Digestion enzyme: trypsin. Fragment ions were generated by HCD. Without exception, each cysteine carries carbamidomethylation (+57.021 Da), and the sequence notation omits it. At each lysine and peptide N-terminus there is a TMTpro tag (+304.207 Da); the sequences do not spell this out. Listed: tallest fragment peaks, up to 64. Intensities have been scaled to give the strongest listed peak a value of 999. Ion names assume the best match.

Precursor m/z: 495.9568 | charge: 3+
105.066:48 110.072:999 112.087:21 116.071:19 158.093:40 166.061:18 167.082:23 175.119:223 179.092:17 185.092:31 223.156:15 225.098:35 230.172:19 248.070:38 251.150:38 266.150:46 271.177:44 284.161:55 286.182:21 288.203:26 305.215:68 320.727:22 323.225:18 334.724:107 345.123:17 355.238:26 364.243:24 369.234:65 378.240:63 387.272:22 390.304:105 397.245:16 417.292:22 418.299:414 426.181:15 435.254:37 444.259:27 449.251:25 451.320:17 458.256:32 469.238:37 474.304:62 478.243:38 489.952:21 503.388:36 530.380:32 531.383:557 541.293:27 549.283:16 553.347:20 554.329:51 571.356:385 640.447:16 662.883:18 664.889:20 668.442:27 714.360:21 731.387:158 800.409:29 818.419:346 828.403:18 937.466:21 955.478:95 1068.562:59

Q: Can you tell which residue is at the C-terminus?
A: R, that is, arginine.

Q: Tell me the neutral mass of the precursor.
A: First m/z − 1.00728, then × 3: 1484.849 Da.

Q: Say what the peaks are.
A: 175.119 (y1 +R), 288.203 (y2 +L), 387.272 (y3 +V), 474.304 (y4 +S), 571.356 (y5 +P), 286.182 (y5^2), 731.387 (y6 +C), 818.419 (y7 +S), 955.478 (y8 +H), 478.243 (y8^2), 1068.562 (y9 +L), 418.299 (b1 +I), 531.383 (b2 +L), 668.442 (b3 +H), 334.724 (b3^2), 378.240 (b4^2 +S), 458.256 (b5^2 +C), 158.093 (y1-NH3), 271.177 (y2-NH3), 553.347 (y5-H2O), 554.329 (y5-NH3), 714.360 (y6-NH3), 800.409 (y7-H2O), 937.466 (y8-H2O), 469.238 (y8-H2O^2), 369.234 (b4-H2O^2), 449.251 (b5-H2O^2), 541.293 (b7-H2O^2), 390.304 (a1), 503.388 (a2), 640.447 (a3), 489.952 (parent-H2O^3), 167.082 (int. PS-H2O), 185.092 (int. PS), 223.156 (int. LH-CO), 225.098 (int. HS), 248.070 (int. SC), 251.150 (int. LH), 266.150 (int. PSV-H2O), 284.161 (int. PSV), 345.123 (int. SCP), 397.245 (int. PSVL), 110.072 (imm H), 112.087 (imm R-NH3), 305.215 (whole tag)

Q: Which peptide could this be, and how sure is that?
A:
* ILHSCPSVLR	very strong, 99%

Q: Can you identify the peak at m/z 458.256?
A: The ion at m/z 458.256 is b5^2, corresponding to the first 5 residues (ILHSC), charge 2+.

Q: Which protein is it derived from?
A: Transcription termination factor 4, mitochondrial (MTERF4, Q7Z6M4, Homo sapiens), residues 215 to 224.

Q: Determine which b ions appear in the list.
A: b1, b2, b3, b4 and b5.